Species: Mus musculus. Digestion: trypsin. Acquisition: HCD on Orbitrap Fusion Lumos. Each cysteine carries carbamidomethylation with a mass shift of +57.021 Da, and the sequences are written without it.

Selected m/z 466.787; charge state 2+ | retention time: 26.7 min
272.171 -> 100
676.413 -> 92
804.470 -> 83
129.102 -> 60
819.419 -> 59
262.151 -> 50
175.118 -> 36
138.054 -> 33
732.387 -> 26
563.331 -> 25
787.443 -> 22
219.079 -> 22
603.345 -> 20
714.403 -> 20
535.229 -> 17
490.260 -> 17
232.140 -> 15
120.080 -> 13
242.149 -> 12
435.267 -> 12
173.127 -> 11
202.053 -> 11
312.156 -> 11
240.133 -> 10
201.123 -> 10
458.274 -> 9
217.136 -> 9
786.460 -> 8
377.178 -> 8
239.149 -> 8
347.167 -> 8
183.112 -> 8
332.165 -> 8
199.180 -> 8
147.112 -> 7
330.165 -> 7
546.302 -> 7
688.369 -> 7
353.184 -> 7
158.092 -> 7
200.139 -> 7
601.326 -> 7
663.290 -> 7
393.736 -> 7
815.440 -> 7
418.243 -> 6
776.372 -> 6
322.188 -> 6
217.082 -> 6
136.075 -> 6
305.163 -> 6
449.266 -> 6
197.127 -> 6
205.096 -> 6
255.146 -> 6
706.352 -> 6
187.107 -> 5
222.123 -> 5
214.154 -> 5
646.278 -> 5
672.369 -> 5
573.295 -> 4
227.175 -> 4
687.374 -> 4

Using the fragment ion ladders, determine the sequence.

At charge 2+, a precursor m/z of 466.787 gives a neutral mass of 931.559 Da.

y-ion series, C-terminus onward, starting at 19.018 (water plus a proton):
y1 175.118: +156.100 = R
y2 322.188: +147.070 = F
y3 435.267: +113.079 = L/I
y4 563.331: +128.064 = Q
y5 676.413: +113.082 = L/I
y6 804.470: +128.057 = Q
From the last y ion to the intact peptide (MH+): 128.10 = K

With a calculated mass of 931.560 Da, KQLQLFR is the matched peptide. Caveat: nothing in these steps tells L from I.

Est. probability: 0.99
Annotation: 120.080 = imm(F) | 158.092 = y1-NH3 | 175.118 = y1 | 239.149 = b2-H2O | 240.133 = b2-NH3 | 305.163 = y2-NH3 | 322.188 = y2 | 418.243 = y3-NH3 | 435.267 = y3 | 458.274 = prec-NH3^2 | 546.302 = y4-NH3 | 563.331 = y4 | 676.413 = y5 | 787.443 = y6-NH3 | 804.470 = y6